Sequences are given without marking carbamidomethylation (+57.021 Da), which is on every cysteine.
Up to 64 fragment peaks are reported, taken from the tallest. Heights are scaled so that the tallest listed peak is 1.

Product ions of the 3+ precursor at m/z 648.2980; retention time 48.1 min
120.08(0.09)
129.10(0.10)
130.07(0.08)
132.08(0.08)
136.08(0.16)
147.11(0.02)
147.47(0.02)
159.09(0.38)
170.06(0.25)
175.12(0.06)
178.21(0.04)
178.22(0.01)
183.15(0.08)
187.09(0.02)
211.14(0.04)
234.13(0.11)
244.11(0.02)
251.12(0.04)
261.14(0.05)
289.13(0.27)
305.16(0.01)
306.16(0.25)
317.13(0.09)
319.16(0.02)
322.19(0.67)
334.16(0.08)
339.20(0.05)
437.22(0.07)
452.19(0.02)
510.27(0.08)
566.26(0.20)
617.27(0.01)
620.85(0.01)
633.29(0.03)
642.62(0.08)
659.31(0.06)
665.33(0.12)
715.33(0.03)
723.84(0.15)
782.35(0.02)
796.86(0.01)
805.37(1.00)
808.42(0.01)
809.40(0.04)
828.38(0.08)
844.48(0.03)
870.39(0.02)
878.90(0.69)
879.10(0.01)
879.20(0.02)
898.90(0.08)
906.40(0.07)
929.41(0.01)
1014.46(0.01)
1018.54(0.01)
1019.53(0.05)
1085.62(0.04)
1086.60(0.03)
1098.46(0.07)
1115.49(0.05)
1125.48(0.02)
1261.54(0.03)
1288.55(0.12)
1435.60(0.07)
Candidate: WFYERFGEYVEDFR
How sure: 99%
Calculated mass: 1941.8686 Da
Backbone bonds with an ion: 11 of 13
Order not fixed by the main ion series: R5-F6, G7-E8
Interpreted peaks: 120.08 is imm(F); 136.08 is imm(Y); 159.09 is imm(W); 175.12 is y1; 305.16 is y2-NH3; 306.16 is a2; 322.19 is y2; 334.16 is b2; 437.22 is y3; 566.26 is y4; 642.62 is prec-NH3^3; 659.31 is y10^2; 665.33 is y5; 715.33 is y11-NH3^2; 723.84 is y11^2; 805.37 is y12^2; 828.38 is y6; 870.39 is y13-NH3^2; 878.90 is y13^2; 1014.46 is y8; 1098.46 is b8-NH3; 1115.49 is b8; 1261.54 is b9-NH3

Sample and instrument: Experimental condition: run type: standard; material: synthetic tryptic peptide pool. Instrument: Orbitrap Fusion ETD (fragmentation by HCD). Origin: chemical peptide synthesis.